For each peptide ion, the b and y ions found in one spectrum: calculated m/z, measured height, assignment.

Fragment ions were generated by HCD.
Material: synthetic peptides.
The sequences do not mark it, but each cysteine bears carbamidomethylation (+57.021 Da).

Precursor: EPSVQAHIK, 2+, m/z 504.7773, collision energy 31
147.113 999 y1
227.103 50 b2
260.197 470 y2
348.214 90 y6++
391.730 280 y7++
397.256 410 y3
440.256 410 y8++
468.293 599 y4
596.352 909 y5
695.420 230 y6
749.358 40 b7
782.452 909 y7
862.442 60 b8

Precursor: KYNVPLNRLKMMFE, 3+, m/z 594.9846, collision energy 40
136.074 579 immonium Y
148.060 999 y1
292.166 116 b2
295.129 680 y2
406.208 72 b3
426.169 29 y3
493.283 72 b8++
505.277 130 b4
549.825 43 b9++
602.330 14 b5
613.872 72 b10++
639.839 174 y10++
679.392 72 b11++
689.373 29 y11++
744.913 29 b12++
746.394 14 y12++
985.558 87 b8
1068.533 43 y8
1098.642 72 b9
1181.617 29 y9
1278.670 304 y10
1377.738 14 y11

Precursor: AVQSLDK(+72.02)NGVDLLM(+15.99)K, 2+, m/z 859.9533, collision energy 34
147.113 372 y1
171.113 701 b2
294.148 999 y2
299.171 636 b3
386.203 316 b4
407.232 670 y3
499.287 69 b5
520.316 482 y4
614.314 89 b6
635.343 581 y5
734.412 166 y6
791.433 573 y7
824.435 96 y14++
905.476 444 y8
1105.592 364 y9
1220.619 507 y10
1333.703 197 y11
1420.735 444 y12

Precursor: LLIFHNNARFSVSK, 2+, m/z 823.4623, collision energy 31
147.113 110 y1
227.175 999 b2
234.145 310 y2
333.213 70 y3
340.259 420 b3
420.245 60 y4
487.328 50 b4
540.309 30 b9++
567.314 80 y5
580.302 509 y10++
613.843 60 b10++
624.387 140 b5
653.836 659 y11++
657.359 250 b11++
706.893 200 b12++
710.378 559 y12++
723.415 50 y6
738.430 40 b6
750.410 200 b13++
766.920 160 y13++
794.452 90 y7
908.495 220 y8
1022.538 619 y9
1079.611 50 b9
1159.597 629 y10
1306.665 500 y11
1412.780 80 b12
1419.749 120 y12

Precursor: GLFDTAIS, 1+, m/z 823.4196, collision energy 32
171.113 310 b2
219.134 180 y2
318.181 210 b3
391.219 30 y4
433.208 539 b4
534.256 310 b5
605.293 999 b6
718.377 150 b7

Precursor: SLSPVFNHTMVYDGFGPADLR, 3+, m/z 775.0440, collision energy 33
175.119 264 y1
201.123 589 b2
286.164 120 y5++
288.155 209 b3
288.203 999 y2
314.674 34 y6++
385.208 20 b4
403.230 77 y3
474.267 39 y4
571.320 353 y5
628.341 766 y6
789.872 39 y14++
832.431 716 y8
846.894 29 y15++
920.428 56 y16++
947.458 453 y9
983.495 34 b9
1018.488 179 y18++
1062.004 129 y19++
1110.521 380 y10
1114.535 75 b10
1209.590 192 y11
1340.630 178 y12
1441.678 202 y13
1578.737 66 y14

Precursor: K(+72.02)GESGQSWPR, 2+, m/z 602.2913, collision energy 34
175.119 92 y1
258.145 372 b2
272.172 454 y2
387.187 346 b3
458.251 122 y3
474.219 54 b4
531.241 13 b5
545.283 226 y4
659.299 18 b6
673.342 98 y5
730.363 368 y6
746.332 11 b7
817.395 692 y7
932.411 12 b8
946.438 453 y8
1003.459 999 y9

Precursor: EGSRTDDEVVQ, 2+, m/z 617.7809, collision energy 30
147.076 999 y1
246.145 519 y2
430.204 10 b4
445.678 80 b8++
495.212 60 b9++
531.252 10 b5
646.279 40 b6
761.306 120 b7
890.349 539 b8
989.417 899 b9
1088.485 639 b10

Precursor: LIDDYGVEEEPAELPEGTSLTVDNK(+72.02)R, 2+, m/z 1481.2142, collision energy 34
175.119 206 y1
227.175 82 b2
457.229 96 b4
489.278 506 y3
604.305 345 y4
703.373 156 y5
804.421 177 y6
1004.537 212 y8
1162.606 196 y10
1388.702 999 y12
1501.786 222 y13
1798.918 332 y16